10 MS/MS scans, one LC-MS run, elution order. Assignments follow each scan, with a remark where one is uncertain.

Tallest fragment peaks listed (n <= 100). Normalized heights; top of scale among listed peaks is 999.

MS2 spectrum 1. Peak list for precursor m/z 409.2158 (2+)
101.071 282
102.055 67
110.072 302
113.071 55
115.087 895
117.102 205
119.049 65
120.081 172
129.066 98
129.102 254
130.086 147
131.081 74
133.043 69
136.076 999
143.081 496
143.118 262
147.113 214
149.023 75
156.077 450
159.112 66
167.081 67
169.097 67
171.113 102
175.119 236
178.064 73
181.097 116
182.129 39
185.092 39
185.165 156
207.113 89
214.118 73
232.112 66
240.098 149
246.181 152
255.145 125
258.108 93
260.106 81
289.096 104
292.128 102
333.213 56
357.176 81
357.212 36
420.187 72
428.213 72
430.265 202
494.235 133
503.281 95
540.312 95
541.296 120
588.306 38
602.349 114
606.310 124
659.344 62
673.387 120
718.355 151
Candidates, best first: {"VC[+57.0215]QPSVK": 0.90}
Elemental formula: C34H60N10O11S
Cleavages seen: 6 of 6
Order not shown by the fragments: none
Peak assignments:
101.071 imm(Q)
129.102 y1-H2O
130.086 y1-NH3
133.043 imm(C(cam))
147.113 y1
232.112 a2
246.181 y2
260.106 b2
333.213 y3
430.265 y4
540.312 y5-H2O
541.296 y5-NH3
718.355 y6

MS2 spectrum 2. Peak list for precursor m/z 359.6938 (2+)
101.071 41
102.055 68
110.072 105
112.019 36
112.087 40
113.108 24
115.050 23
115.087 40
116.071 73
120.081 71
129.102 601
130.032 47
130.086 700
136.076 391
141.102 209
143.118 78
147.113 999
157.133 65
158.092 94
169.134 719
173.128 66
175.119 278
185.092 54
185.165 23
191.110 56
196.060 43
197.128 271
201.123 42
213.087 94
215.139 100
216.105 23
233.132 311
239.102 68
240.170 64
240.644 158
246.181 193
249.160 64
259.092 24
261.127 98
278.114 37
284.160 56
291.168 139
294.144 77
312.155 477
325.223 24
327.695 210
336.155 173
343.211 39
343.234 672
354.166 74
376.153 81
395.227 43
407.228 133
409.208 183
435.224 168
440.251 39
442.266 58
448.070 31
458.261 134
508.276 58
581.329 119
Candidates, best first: no confident match

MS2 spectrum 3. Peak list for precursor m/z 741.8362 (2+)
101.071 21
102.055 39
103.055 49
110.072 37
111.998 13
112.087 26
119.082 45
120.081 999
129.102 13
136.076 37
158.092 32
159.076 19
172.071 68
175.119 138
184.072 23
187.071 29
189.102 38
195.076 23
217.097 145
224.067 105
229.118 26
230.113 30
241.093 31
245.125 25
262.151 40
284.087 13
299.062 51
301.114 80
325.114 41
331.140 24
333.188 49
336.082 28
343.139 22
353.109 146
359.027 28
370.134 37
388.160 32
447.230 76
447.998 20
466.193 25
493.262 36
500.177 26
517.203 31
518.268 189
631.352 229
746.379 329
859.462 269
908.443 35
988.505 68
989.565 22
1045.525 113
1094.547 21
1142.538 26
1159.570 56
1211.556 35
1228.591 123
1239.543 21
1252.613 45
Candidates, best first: no peptide assigned

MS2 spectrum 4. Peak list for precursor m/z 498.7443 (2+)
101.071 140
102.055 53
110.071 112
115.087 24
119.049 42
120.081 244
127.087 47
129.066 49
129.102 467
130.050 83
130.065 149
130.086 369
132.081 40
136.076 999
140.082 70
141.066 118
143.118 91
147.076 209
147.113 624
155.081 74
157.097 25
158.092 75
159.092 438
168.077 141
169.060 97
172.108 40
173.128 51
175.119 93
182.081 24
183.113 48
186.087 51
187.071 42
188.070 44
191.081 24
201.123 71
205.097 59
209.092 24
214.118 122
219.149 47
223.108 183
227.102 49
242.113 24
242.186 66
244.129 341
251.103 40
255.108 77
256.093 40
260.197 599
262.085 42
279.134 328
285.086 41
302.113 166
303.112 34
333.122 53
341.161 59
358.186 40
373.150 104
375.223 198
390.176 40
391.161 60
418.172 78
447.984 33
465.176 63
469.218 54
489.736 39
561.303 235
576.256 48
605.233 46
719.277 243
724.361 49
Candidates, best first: {"QGSYWDLK": 0.98}
Elemental formula: C46H65N11O14
Cleavages seen: 6 of 7
Order not shown by the fragments: Q1-G2
Peak assignments:
101.071 a1
129.102 y1-H2O
130.086 y1-NH3
136.076 imm(Y)
147.113 y1
158.092 a2
159.092 imm(W)
168.077 b2-H2O
169.060 b2-NH3
186.087 b2
223.108 int. SY-CO
242.186 y2-H2O
251.103 int. SY
255.108 b3-H2O
256.093 b3-NH3
260.197 y2
302.113 int. WD
375.223 y3
418.172 b4-H2O
465.176 int. YWD
489.736 precursor-H2O++
561.303 y4
605.233 b5-NH3
719.277 b6-H2O
724.361 y5

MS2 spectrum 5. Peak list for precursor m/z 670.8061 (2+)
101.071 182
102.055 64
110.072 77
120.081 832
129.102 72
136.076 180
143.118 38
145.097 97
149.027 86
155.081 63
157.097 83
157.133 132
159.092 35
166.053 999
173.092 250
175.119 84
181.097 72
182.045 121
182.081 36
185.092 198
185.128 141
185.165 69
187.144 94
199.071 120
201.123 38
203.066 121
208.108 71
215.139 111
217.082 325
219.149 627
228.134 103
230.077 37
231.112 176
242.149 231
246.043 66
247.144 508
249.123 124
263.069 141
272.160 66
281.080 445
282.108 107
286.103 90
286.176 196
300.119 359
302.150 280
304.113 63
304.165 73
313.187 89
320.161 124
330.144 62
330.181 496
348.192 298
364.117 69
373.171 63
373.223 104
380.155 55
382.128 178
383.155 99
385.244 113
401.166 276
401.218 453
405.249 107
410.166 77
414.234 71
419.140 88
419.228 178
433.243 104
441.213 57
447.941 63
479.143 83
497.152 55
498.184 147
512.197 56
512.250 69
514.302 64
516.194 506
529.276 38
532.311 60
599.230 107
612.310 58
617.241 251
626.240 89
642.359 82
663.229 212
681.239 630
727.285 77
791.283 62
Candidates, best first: not identified

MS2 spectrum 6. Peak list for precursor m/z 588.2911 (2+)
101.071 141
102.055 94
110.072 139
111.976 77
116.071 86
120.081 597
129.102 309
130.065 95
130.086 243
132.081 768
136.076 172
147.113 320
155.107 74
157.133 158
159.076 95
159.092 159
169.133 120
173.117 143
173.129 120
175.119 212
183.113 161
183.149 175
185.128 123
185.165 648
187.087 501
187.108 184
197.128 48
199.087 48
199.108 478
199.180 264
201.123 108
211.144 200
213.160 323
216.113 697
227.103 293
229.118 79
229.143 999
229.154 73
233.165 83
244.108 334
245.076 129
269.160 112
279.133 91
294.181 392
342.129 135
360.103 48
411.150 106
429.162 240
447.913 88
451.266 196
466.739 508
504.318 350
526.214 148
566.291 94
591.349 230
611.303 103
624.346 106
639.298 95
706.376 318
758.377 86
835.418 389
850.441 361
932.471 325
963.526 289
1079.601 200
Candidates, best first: {"GWPEDSPLFK": 0.99}
Elemental formula: C56H78N12O16
Cleavages seen: 7 of 9
Order not shown by the fragments: G1-W2, P7-L8
Peak assignments:
102.055 imm(E)
120.081 imm(F)
129.102 y1-H2O
130.086 y1-NH3
147.113 y1
159.092 imm(W)
216.113 a2
244.108 b2
294.181 y2
342.129 int. PED
429.162 int. PEDS
466.739 y8++
504.318 y4
526.214 int. PEDSP
591.349 y5
639.298 int. PEDSPL
706.376 y6
835.418 y7
932.471 y8

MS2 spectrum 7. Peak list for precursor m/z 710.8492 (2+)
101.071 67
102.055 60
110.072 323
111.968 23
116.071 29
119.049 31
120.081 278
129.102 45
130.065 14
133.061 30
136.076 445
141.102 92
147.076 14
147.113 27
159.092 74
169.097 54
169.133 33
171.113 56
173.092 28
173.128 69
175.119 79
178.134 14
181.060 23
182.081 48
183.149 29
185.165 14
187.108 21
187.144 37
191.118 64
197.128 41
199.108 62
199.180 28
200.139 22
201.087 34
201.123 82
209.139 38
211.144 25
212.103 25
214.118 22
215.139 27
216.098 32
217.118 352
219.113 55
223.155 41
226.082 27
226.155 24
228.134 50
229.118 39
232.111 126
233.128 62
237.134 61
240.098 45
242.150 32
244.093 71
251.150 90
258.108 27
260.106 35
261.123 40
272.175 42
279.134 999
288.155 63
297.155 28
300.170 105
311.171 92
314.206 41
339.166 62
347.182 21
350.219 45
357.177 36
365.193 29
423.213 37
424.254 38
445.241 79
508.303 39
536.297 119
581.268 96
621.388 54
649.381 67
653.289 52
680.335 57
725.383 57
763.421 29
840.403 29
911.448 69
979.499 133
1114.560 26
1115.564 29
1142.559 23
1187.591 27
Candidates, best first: unassigned

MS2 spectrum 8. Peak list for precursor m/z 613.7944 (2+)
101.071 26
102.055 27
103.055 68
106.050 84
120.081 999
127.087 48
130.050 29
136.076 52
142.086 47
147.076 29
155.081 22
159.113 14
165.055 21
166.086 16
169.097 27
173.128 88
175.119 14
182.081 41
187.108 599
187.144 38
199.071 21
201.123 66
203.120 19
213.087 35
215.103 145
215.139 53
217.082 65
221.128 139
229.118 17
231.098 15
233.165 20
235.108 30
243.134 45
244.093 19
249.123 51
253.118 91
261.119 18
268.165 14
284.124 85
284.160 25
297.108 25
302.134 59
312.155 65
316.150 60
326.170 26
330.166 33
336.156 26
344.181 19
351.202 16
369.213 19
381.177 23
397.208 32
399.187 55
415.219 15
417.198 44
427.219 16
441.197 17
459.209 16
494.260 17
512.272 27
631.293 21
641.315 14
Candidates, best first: unknown

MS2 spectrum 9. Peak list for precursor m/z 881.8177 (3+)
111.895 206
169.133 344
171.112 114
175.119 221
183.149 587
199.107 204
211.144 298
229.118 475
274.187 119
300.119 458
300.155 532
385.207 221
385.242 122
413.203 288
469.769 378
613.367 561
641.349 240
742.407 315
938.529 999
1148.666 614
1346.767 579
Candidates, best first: no confident match

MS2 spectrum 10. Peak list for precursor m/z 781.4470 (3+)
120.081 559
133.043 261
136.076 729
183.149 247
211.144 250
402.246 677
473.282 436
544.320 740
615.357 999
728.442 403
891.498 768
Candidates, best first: {"VLC[+57.0215]IGTGGLGSPLLLYLAAAGIGR": 0.90}
Elemental formula: C106H180N28O29S
Cleavages seen: 6 of 23
Order not shown by the fragments: V1-L15, G21-R24
Peak assignments:
133.043 imm(C(cam))
136.076 imm(Y)
183.149 int. PL-CO
211.144 int. PL
402.246 y4
473.282 y5
544.320 y6
615.357 y7
728.442 y8
891.498 y9

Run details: In terms of species, the sample is from Synechococcus elongatus PCC 7942 = FACHB-805. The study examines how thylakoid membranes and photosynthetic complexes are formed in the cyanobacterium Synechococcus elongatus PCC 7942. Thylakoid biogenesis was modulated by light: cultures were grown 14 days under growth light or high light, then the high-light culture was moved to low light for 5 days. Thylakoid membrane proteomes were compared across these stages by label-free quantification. Recorded for this sample: strain: PCC 7942; material: isolated thylakoid membranes; genotype: wild type; medium: BG11; treatment: growth light (40 µmol photons m-2 s-1); time: 14 days. Enzymatic digestion was performed using trypsin. Instrument: Q Exactive.